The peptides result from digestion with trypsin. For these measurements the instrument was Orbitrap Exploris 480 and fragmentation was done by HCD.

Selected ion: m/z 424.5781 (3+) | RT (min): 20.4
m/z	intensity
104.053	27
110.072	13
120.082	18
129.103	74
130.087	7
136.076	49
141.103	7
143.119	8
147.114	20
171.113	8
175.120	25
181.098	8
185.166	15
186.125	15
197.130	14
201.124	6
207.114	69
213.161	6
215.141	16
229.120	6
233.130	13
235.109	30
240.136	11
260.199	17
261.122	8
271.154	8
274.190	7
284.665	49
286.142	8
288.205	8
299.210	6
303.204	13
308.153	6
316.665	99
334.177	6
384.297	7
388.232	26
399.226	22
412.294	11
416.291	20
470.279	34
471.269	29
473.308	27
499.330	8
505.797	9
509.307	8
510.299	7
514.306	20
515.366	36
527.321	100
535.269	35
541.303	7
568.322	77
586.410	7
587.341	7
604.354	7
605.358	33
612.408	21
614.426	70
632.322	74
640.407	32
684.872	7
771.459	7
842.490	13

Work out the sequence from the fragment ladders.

The precursor is at m/z 424.5781, its charge is 3+, and its neutral mass is 1270.712 Da.

y series, reading in from the C-terminus, initial value water plus a proton (19.018):
y1 175.120: +156.102 = R
y2 274.190: +99.070 = V
y3 388.232: +114.042 = N
y4 535.269: +147.037 = M(+15.99)
y5 632.322: +97.053 = P
End of the y ladder to MH+: 639.40 = a gap (residues unknown)

Reading the b ions from the N-terminus, with a proton (1.007) as the start:
b? 299.210: +298.203 = a gap (residues unknown)
b? 412.294: +113.084 = L/I
b? 527.321: +115.027 = D
b? 640.407: +113.086 = L/I

That gives [298.203]LDLPM[Oxidation]NVR; these steps do not settle the rest. Mass does not tell L from I, so L stands for either.

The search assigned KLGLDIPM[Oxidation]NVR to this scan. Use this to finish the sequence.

The gap of 298.203 is KLG, calculated 298.200.
Whole peptide: calculated 1270.707 Da, measured 1270.712.

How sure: 0.99
Peak annotations: 104.053 -> immonium M; 141.103 -> b3-H2O++; 175.120 -> y1+; 274.190 -> y2+; 284.665 -> y5-CH4SO++; 286.142 -> GLD internal; 299.210 -> b3+; 308.153 -> y5-NH3++; 316.665 -> y5++; 384.297 -> a4+; 388.232 -> y3+; 399.226 -> LGLD internal; 412.294 -> b4+; 471.269 -> y4-CH4SO+; 499.330 -> a5+; 509.307 -> b5-H2O+; 510.299 -> b5-NH3+; 527.321 -> b5+; 535.269 -> y4+; 568.322 -> y5-CH4SO+; 612.408 -> a6+; 632.322 -> y5+; 640.407 -> b6+